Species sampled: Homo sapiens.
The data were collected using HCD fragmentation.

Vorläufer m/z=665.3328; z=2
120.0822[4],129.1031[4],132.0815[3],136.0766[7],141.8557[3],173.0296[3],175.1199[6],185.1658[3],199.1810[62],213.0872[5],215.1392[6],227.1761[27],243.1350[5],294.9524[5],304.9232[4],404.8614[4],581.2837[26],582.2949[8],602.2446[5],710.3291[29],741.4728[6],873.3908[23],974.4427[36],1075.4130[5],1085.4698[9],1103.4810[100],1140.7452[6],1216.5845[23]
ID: ILETYEGWYR - high, 99%
Mods: none
Calculated monoisotopic mass: 1328.6401 Da
Precursor mass error: +8.2 ppm
Cleavages seen: 7 of 9
Neutral mass: 1328.651 Da
Order not fixed by the main ion series: G7-Y9
Fragment assignments:
120.0822[4] [?],129.1031[4] [?],132.0815[3] [?],136.0766[7] [Imm-Y],141.8557[3] [?],173.0296[3] [?],175.1199[6] [y1],185.1658[3] [?],199.1810[62] [a2],213.0872[5] [?],215.1392[6] [internal LE-CO],227.1761[27] [b2],243.1350[5] [internal LE],294.9524[5] [?],304.9232[4] [?],404.8614[4] [?],581.2837[26] [y4],582.2949[8] [?],602.2446[5] [?],710.3291[29] [y5],741.4728[6] [?],873.3908[23] [y6],974.4427[36] [y7],1075.4130[5] [?],1085.4698[9] [y8-H2O],1103.4810[100] [y8],1140.7452[6] [?],1216.5845[23] [y9]